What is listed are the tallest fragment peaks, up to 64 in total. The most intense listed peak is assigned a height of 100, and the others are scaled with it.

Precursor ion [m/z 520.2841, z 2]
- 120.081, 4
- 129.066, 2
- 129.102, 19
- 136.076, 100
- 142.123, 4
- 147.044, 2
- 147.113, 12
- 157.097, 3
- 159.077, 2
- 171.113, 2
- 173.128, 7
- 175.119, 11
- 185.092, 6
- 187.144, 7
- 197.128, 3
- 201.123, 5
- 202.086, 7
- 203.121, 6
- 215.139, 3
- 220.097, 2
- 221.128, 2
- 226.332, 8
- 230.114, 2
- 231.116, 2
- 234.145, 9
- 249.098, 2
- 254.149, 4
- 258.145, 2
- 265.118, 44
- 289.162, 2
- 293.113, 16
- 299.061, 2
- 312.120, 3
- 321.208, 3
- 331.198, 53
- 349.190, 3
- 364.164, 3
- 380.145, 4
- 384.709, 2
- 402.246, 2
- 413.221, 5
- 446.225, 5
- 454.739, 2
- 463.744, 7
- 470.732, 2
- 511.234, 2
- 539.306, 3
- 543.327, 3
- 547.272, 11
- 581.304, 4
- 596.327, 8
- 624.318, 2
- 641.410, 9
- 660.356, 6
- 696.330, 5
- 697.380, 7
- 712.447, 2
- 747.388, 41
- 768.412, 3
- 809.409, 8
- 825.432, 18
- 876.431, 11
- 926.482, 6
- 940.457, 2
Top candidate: LTGATGHLNR, 99%
Molecular formula: C43H74N16O14
Monoisotopic mass: 1038.5570 Da
Share of listed intensity explained: 18%
Cleavages seen: 9 of 9
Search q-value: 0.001
Protein match: Complement C3 (C3, P01026)
Location: 77-86
Order not shown by the fragments: none
Peak annotations:
175.119 → y1 +R
289.162 → y2 +N
402.246 → y3 +L
539.306 → y4 +H
596.327 → y5 +G
697.380 → y6 +T
349.190 → y6²⁺
768.412 → y7 +A
384.709 → y7²⁺
825.432 → y8 +G
413.221 → y8²⁺
926.482 → y9 +T
463.744 → y9²⁺
215.139 → b2 +LT
454.739 → y9-H2O²⁺
197.128 → b2-H2O
254.149 → b3-H2O
187.144 → a2

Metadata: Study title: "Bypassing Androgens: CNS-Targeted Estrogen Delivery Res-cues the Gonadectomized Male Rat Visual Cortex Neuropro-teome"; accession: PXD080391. Sample organism: Rattus norvegicus. Experimental condition: strain: Brown Norway; material: visual cortex. The protease here was trypsin. The peptides were measured on Orbitrap Exploris 480.